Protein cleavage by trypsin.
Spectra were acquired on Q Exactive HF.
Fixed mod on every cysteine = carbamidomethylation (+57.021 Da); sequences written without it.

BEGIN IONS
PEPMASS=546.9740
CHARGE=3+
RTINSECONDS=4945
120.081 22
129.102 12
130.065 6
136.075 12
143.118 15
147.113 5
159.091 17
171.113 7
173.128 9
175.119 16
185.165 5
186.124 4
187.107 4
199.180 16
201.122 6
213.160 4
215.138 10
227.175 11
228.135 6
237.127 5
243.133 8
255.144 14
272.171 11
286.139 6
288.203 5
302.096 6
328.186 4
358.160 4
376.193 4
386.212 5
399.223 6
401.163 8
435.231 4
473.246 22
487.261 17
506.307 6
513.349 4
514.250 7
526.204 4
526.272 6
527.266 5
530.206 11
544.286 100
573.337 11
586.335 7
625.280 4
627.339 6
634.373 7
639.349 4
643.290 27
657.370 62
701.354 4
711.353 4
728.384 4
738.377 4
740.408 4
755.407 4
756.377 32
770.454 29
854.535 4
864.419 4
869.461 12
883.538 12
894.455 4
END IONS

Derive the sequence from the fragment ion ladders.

Neutral mass 1637.900 Da (precursor m/z 546.9740, 3+).

y series (read from the C-terminus; start 19.018, water plus a proton):
y1 175.119: +156.101 = R
y2 272.171: +97.052 = P
y3 386.212: +114.041 = N
y4 487.261: +101.049 = T
y5 544.286: +57.025 = G
y6 657.370: +113.084 = L/I
y7 770.454: +113.084 = L/I
y8 883.538: +113.084 = L/I
From the end of the y ladder to the whole peptide (MH+): 755.37 = a gap (residues unknown)

b series, N-terminal end first, starting from the mass of a proton (1.007):
b2 243.133: +242.126 = possibly E + L/I, or K + N (order not shown)
b3 358.160: +115.027 = D
b ion 643.290: +285.130 = possibly E + R, or V + W (order not shown)
b ion 756.377: +113.087 = L/I
b ion 869.461: +113.084 = L/I

Partial sequence: {242.126}D{285.130}LLLLGTNPR. Read L as L or I.

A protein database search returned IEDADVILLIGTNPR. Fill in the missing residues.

IE accounts for the 242.126 gap (calc. 242.127).
ADV accounts for the 285.130 gap (calc. 285.132).
Total: 1637.899 Da calculated, 1637.900 Da from the precursor.

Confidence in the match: secure
Ions assigned: 143.118 -> int IG-CO | 171.113 -> int IG | 175.119 -> y1 | 185.165 -> int VI-CO | 199.180 -> int IL-CO | 213.160 -> int VI | 215.138 -> a2 | 227.175 -> int IL | 243.133 -> b2 | 255.144 -> y2-NH3 | 272.171 -> y2 | 286.139 -> int ADV | 302.096 -> int DAD | 328.186 -> int DVI | 358.160 -> b3 | 386.212 -> y3 | 399.223 -> int ADVI | 401.163 -> int DADV | 487.261 -> y4 | 526.272 -> y5-H2O | 527.266 -> y5-NH3 | 544.286 -> y5 | 625.280 -> b6-H2O | 639.349 -> y6-H2O | 643.290 -> b6 | 657.370 -> y6 | 728.384 -> a7 | 738.377 -> b7-H2O | 756.377 -> b7 | 770.454 -> y7 | 869.461 -> b8 | 883.538 -> y8